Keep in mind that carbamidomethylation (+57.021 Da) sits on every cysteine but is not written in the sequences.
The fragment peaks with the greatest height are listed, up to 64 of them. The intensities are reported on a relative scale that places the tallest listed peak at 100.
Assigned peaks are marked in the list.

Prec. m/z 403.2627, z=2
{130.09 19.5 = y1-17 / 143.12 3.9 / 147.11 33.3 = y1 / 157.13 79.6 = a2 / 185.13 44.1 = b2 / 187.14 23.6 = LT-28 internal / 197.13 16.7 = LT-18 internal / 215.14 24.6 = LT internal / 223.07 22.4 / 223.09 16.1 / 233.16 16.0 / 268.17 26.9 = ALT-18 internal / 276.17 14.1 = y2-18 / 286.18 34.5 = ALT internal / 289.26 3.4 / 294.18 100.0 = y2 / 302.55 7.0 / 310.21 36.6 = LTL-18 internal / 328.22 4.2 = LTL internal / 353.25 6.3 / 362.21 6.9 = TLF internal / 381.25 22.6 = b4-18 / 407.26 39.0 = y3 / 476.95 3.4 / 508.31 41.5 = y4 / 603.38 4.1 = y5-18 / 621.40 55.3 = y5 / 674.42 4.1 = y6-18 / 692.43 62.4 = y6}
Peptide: LALTLFK (0.99)
Modified residues: none; Elemental formula: C40H68N8O9; Mass error: -0.1 ppm; Explained intensity: 90%; Backbone bonds with an ion: 6 of 6; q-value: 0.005; Protein match: Carboxypeptidase (KK1_041365, A0A151R4T4); Taxon: Cajanus cajan; Measured neutral mass: 804.511 Da; Stretches of unproven order: none

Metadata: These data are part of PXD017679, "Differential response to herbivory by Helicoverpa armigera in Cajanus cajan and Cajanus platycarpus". Sample origin: Cajanus cajan. The protease here was trypsin. The instrument was Q Exactive HF.